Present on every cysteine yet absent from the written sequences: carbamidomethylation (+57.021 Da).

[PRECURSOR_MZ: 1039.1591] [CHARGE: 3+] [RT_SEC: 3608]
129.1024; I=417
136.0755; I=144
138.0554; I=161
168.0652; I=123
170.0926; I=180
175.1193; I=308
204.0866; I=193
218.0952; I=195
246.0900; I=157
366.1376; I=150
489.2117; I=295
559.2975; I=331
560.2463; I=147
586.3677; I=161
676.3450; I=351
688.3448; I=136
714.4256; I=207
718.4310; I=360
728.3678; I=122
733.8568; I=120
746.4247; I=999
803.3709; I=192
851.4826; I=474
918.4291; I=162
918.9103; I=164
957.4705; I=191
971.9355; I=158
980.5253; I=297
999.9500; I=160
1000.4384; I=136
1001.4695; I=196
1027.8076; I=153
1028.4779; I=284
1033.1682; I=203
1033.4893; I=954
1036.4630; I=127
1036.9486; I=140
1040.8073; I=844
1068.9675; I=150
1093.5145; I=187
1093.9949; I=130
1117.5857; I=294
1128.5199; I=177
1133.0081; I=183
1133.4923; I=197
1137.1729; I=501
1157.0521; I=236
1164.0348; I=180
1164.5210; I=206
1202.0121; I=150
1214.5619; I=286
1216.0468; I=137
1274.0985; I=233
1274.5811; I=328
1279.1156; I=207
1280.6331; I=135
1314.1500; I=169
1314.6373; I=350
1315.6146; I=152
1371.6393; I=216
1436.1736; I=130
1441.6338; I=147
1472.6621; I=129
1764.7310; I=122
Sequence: NMKDAKDKLESEMEDAYHEHQANLLR [0.99]
Modified residues: none
Molecular formula: C130H207N39O46S2
Theoretical neutral mass: 3114.4499 Da
Error: +1.8 ppm
Matched intensity: 42%
Cleavages seen: 17 of 25
Taxon: Homo sapiens
Order not fixed by the main ion series: N1-M2, K8-L9, S11-E14, A22-L25
Interpreted peaks: 175.1193 [y1 +R], 586.3677 [y5], 714.4256 [y6 +Q], 851.4826 [y7 +H], 980.5253 [y8 +E], 1117.5857 [y9 +H], 559.2975 [y9++], 1280.6331 [y10 +Y], 676.3450 [y11++ +A], 733.8568 [y12++ +D], 971.9355 [y16++], 1036.4630 [y17++ +E], 1157.0521 [y19++ +KL], 1214.5619 [y20++ +D], 1371.6393 [y23++ +DAK], 246.0900 [b2 +NM], 489.2117 [b4 +KD], 560.2463 [b5 +A], 688.3448 [b6 +K], 803.3709 [b7 +D], 999.9500 [b17++], 1133.0081 [b19++ +HE], 218.0952 [a2], 1033.1682 [parent-H2O+++], 1033.4893 [parent-NH3+++], 136.0755 [immonium Y]

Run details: Sample source (organism): Homo sapiens. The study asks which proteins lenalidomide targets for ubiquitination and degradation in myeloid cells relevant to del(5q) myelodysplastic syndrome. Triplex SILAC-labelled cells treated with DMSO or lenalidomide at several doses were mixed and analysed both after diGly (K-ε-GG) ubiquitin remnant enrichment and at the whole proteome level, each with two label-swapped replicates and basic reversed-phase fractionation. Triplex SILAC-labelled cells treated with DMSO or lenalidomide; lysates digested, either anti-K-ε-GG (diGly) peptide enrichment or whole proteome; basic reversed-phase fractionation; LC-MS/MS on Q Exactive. Proteins were cut into peptides with trypsin. Fragmentation | HCD.